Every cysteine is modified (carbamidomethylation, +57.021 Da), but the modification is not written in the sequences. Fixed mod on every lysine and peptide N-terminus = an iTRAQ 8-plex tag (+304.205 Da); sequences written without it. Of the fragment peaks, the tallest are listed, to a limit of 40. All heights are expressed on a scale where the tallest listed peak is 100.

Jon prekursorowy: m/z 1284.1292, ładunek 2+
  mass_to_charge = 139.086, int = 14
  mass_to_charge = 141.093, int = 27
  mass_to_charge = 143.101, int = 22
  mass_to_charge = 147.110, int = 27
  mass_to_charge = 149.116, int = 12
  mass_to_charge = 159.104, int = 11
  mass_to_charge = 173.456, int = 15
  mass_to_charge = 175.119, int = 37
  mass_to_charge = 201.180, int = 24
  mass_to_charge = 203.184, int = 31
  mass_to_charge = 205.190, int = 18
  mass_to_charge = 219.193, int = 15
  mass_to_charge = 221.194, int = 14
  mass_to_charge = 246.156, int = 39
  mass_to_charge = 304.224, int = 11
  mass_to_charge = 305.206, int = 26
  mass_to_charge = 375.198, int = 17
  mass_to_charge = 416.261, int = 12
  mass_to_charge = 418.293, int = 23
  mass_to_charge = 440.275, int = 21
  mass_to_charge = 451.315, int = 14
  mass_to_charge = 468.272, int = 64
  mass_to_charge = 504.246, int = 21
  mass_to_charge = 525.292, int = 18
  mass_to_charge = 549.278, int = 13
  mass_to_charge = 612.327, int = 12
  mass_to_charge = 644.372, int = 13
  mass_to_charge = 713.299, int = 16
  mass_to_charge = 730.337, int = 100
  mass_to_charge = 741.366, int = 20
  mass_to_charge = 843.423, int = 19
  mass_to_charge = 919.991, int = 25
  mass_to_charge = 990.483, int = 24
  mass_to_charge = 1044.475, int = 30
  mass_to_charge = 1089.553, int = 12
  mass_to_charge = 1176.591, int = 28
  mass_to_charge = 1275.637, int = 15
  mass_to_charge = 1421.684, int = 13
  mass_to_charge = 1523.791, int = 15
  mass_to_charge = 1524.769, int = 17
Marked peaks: 175.119 = y1, 246.156 = y2, 375.198 = y3, 504.246 = y4, 730.337 = y6, 843.423 = y7, 990.483 = y8, 1089.553 = y9, 1176.591 = y10, 1275.637 = y11, 1523.791 = y13, 468.272 = b1, 525.292 = b2, 612.327 = b3, 741.366 = b4, 1044.475 = b7, 713.299 = y6-NH3, 440.275 = a1
Rank 1: YGSETSDFTVSVFIPEEEAR
Reliability: 0.99
Chemical formula: C107[13C]7H171N26[15N]O40; Calculated monoisotopic mass: 2566.2382 Da; Precursor error: +2.2 ppm; Cleavages seen: 15 of 19; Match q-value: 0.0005; Precursor neutral mass: 2566.244 Da

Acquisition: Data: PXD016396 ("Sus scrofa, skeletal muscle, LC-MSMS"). Sample from Sus scrofa domesticus. Conditions of this sample: run type: fraction series; strain: Duroc x Landrace x Large White crossbred; material: longissimus dorsi skeletal muscle; multiplexed diets: control (1.31% lysine), lysine deficiency (0.83% lysine), lysine rescue, pooled reference; fraction: 10. The peptides result from digestion with trypsin. Setup: Orbitrap Fusion, HCD.